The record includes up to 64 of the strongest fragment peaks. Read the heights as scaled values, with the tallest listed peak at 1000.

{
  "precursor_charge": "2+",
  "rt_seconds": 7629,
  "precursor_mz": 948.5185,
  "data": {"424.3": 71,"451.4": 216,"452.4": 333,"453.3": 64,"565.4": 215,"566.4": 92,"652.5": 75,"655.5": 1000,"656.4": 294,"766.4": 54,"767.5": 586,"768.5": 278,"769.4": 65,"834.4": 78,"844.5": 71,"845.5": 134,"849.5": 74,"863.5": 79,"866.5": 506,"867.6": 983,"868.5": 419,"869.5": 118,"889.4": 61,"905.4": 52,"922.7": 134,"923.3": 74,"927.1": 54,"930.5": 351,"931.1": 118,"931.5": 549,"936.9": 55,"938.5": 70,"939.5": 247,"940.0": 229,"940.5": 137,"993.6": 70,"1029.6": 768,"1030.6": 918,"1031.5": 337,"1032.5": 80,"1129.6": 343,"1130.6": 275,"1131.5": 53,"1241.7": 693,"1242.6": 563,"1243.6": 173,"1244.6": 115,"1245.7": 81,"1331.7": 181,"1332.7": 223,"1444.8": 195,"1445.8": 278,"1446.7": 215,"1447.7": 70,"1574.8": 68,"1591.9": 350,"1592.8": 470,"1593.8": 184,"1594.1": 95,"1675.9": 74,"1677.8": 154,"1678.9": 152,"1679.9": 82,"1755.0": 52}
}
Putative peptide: [iTRAQ8plex]-FLSDVYPDGFK[iTRAQ8plex], 0.99
Backbone bonds with an ion: 8 of 10
Protein match: Propionyl-CoA carboxylase alpha chain, mitochondrial (PCCA, P05165)
Position in protein: 503-513
Observed mass: 1895.022 Da
Peak identities: [(424.3, "a1"), (451.4, "y1"), (452.4, "b1"), (453.3, "b1 M+1"), (565.4, "b2"), (566.4, "b2 M+1"), (652.5, "b3"), (655.5, "y3"), (656.4, "y3 M+1"), (767.5, "b4"), (768.5, "b4 M+1"), (866.5, "b5"), (867.6, "y5"), (868.5, "y5 M+1"), (939.5, "p-H2O++"), (1029.6, "b6"), (1030.6, "y6"), (1031.5, "y6 M+1"), (1129.6, "y7"), (1130.6, "y7 M+1"), (1241.7, "b8"), (1242.6, "b8 M+1"), (1244.6, "y8"), (1245.7, "y8 M+1"), (1331.7, "y9"), (1444.8, "y10"), (1445.8, "b10"), (1446.7, "b10 M+1")]

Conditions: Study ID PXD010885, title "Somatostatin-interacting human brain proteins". Sample from Homo sapiens. Sample conditions: material: brain frontal lobe extract; clinical group: non-dementia postmortem; extract: streptavidin affinity capture eluate with biotinylated somatostatin peptide baits; mixed baits: SST28, SST14, SST14Δ7–10 control. The protease here was trypsin. Run on Orbitrap Fusion ETD, fragmented with CID. The fragment scans are low resolution (about ±0.5 m/z).